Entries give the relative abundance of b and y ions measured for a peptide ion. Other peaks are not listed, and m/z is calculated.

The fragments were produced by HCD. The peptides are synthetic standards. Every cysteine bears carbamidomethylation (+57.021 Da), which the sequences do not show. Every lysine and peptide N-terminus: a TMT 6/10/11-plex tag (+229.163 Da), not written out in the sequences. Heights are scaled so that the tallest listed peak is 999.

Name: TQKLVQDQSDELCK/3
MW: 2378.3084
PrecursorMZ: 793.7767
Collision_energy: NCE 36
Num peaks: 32
331.218 80 b1
376.276 230 y1
408.771 220 b3 2+
459.276 60 b2
465.313 400 b4 2+
514.847 360 b5 2+
536.306 400 y2
578.876 230 b6 2+
636.390 999 b7 2+
649.390 240 y3
700.419 190 b8 2+
743.935 70 b9 2+
778.433 300 y4
801.449 370 b10 2+
816.534 70 b3
865.970 210 b11 2+
893.460 160 y5
922.512 70 b12 2+
929.618 90 b4
961.027 40 y12 2+
980.492 250 y6
1002.527 40 b13 2+
1025.056 30 y13 2+
1028.687 90 b5
1108.551 270 y7
1156.745 30 b6
1223.578 150 y8
1271.772 90 b7
1351.636 130 y9
1450.704 60 y10
1563.789 20 y11
1730.932 20 b11

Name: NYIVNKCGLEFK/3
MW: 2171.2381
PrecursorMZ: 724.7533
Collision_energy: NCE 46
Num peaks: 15
344.213 999 b1
376.276 300 y1
507.276 939 b2
523.344 290 y2
595.869 30 b6 2+
620.361 549 b3
652.387 160 y3
670.394 20 y7 2+
675.884 20 b7 2+
704.395 30 b8 2+
719.429 180 b4
765.471 60 y4
822.492 120 y5
833.472 150 b5
982.523 130 y6

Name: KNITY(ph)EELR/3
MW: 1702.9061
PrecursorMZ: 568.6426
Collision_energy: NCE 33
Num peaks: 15
175.119 330 y1
288.203 679 y2
294.218 100 b1 2+
351.239 150 b2 2+
407.781 200 b3 2+
417.246 50 y3
458.305 100 b4 2+
579.820 90 b5 2+
644.341 260 b6 2+
708.862 999 b7 2+
765.404 270 b8 2+
789.318 20 y5
890.366 110 y6
1003.450 30 y7
1117.493 20 y8

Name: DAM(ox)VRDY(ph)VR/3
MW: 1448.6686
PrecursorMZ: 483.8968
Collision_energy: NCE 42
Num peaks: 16
175.119 759 y1
259.112 10 y3 2+
274.187 140 y2
345.197 679 b1
394.676 90 y5 2+
409.723 20 b5 2+
416.234 999 b2
444.210 290 y6 2+
467.237 190 b6 2+
517.217 370 y3
553.247 20 y8 2+
563.270 120 b3
588.752 60 b7 2+
632.244 480 y4
638.286 10 b8 2+
662.338 10 b4